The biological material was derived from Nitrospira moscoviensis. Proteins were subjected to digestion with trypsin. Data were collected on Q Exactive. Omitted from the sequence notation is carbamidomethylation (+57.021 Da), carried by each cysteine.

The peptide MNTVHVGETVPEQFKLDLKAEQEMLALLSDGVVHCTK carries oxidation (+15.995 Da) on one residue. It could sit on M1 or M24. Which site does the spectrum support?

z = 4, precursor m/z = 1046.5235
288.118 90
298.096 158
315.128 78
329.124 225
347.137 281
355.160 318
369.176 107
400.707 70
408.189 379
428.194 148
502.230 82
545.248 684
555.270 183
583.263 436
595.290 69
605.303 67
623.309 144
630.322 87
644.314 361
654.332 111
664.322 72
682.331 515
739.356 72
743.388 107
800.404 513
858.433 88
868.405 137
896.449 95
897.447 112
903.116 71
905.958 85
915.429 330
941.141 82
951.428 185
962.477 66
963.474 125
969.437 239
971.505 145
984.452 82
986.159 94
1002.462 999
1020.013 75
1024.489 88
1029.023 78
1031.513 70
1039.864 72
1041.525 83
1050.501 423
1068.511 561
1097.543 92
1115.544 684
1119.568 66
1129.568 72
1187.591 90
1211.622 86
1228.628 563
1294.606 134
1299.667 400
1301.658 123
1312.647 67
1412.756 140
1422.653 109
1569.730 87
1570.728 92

The residue carrying it is M24: MNTVHVGETVPEQFKLDLKAEQEM[+15.9949]LALLSDGVVHCTK. Judged by b5 at 583.263, b6 at 682.331 and b10 at 1068.511, the fit is to M24 and not to M1.

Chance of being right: 0.99
Peak assignments:
| m/z | ion |
|---|---|
| 288.118 | int. GET |
| 298.096 | int. HC |
| 329.124 | b3-18 |
| 347.137 | b3 |
| 355.160 | int. PEQ |
| 400.707 | y7^2 |
| 408.189 | y3 |
| 428.194 | b4-18 |
| 502.230 | int. PEQF |
| 545.248 | y4 |
| 555.270 | a5 |
| 583.263 | b5 |
| 630.322 | int. PEQFK |
| 644.314 | y5 |
| 654.332 | a6 |
| 664.322 | b6-18 |
| 682.331 | b6 |
| 739.356 | b7 |
| 743.388 | y6 |
| 800.404 | y7 |
| 897.447 | b16-17^2 |
| 905.958 | b16^2 |
| 915.429 | y8 |
| 951.428 | b9-18 |
| 963.474 | b17^2 |
| 969.437 | b9 |
| 984.452 | y9-18 |
| 1002.462 | y9 |
| 1020.013 | b18^2 |
| 1050.501 | b10-18 |
| 1068.511 | b10 |
| 1097.543 | y10-18 |
| 1115.544 | y10 |
| 1119.568 | b20^2 |
| 1129.568 | y20^2 |
| 1228.628 | y11 |
| 1294.606 | b12 |
| 1299.667 | y12 |
| 1312.647 | b23^2 |
| 1412.756 | y13 |
| 1422.653 | b13 |
| 1569.730 | b14 |
| 1570.728 | b14 M+1 |